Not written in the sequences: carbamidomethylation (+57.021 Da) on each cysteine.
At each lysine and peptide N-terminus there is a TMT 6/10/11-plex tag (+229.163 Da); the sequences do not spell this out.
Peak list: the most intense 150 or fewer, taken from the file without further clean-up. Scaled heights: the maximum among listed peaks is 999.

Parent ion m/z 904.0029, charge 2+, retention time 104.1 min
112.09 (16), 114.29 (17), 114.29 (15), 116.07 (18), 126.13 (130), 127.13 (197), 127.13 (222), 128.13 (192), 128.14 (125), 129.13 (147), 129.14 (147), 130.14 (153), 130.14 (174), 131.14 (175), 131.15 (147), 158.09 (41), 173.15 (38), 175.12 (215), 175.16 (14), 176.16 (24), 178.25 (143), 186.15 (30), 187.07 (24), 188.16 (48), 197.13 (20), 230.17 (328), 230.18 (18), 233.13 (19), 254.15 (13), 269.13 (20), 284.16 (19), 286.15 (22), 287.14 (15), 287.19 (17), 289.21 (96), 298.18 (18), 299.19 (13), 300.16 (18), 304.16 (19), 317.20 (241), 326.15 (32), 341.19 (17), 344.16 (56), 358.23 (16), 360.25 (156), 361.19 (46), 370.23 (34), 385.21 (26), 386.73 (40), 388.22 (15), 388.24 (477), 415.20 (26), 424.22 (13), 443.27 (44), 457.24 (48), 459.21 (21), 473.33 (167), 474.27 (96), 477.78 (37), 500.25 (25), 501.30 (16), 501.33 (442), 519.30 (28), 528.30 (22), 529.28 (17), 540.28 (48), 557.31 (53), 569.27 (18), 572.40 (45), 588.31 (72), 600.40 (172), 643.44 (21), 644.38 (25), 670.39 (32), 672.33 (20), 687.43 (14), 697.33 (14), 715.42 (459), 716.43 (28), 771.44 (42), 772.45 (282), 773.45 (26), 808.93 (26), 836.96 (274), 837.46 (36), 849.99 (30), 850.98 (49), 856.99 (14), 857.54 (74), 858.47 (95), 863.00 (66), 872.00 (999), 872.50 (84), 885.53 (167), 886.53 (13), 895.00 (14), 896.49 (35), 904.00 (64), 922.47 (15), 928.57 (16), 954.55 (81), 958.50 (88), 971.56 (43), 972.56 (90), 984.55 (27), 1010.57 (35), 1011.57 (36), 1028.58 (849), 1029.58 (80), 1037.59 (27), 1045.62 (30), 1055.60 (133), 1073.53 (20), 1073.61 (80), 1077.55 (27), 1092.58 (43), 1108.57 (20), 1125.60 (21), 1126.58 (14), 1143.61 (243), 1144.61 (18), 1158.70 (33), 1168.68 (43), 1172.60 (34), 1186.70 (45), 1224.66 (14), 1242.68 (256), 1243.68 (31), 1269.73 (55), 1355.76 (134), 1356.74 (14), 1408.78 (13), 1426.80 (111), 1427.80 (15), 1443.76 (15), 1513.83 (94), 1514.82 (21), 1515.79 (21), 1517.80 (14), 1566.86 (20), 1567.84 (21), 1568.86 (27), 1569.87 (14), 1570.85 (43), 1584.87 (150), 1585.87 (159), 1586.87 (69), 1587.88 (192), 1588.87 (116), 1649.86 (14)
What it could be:
  SAIVDGLSTLM[+15.9949]LGER - 99%
Mods: oxidation on M11
Molecular formula: C74[13C]4H136N19[15N]O26S
Cleavages seen: 14 of 14
Protein's organism: Desulfitobacterium hafniense
Observed mass: 1805.991 Da
Termini: one end was not made by the enzyme
Peak identities: 872.00: parent-CH4SO(2+), 1028.58: y10-CH4SO, 388.24: b2, 715.42: b5, 501.33: b3, 230.17: tag ion, 772.45: b6, 1242.68: y12-CH4SO, 1143.61: y11-CH4SO, 317.20: b1, 127.13: reporter ion, 175.12: y1, 127.13: reporter ion, 128.13: reporter ion, 131.14: reporter ion, 130.14: reporter ion, 600.40: b4, 473.33: a3, 885.53: b7, 360.25: a2, 130.14: reporter ion, 129.13: reporter ion, 129.14: reporter ion, 131.15: reporter ion, 1355.76: y13-CH4SO, 1055.60: b9-H2O, 126.13: reporter ion, 128.14: reporter ion, 1426.80: y14-CH4SO, 289.21: a1, 474.27: y4, 858.47: y8-CH4SO, 972.56: b8, 872.50: parent-CH4SO(2+) iso1, 954.55: b8-H2O, 1029.58: y10-CH4SO iso1, 1073.61: b9, 857.54: a7, 904.00: parent(2+), 344.16: y3-NH3, 1269.73: b11-CH4SO, 557.31: y5-CH4SO, 457.24: y4-NH3, 361.19: y3, 1186.70: b10, 572.40: a4, 971.56: y9-CH4SO, 1168.68: b10-H2O, 1092.58: y10, 771.44: y7-CH4SO, 158.09: y1-NH3, 370.23: b2-H2O, 1158.70: a10, 670.39: y6-CH4SO, 1243.68: y12-CH4SO iso1, 1045.62: a9, 716.43: b5 iso1, 385.21: internal IVDG, 773.45: b6 iso1, 286.15: y2-H2O, 304.16: y2, 300.16: internal LGE, 1144.61: y11-CH4SO iso1, 112.09: R-NH3 immonium, 287.14: y2-NH3, 922.47: y8, 1427.80: y14-CH4SO iso1, 687.43: a5, 895.00: parent-H2O(2+), 886.53: b7 iso1

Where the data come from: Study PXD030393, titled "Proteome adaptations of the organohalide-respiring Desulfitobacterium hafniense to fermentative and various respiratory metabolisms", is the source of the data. Sample organism: Desulfitobacterium hafniense DCB-2. Conditions of this sample: strain: DCB-2; material: cells; extract: OFF-Gel peptide fraction; fraction: 02. Proteins were cut into peptides with trypsin. The peptide ions were fragmented by HCD; the mass spectrometer was Orbitrap Fusion Lumos.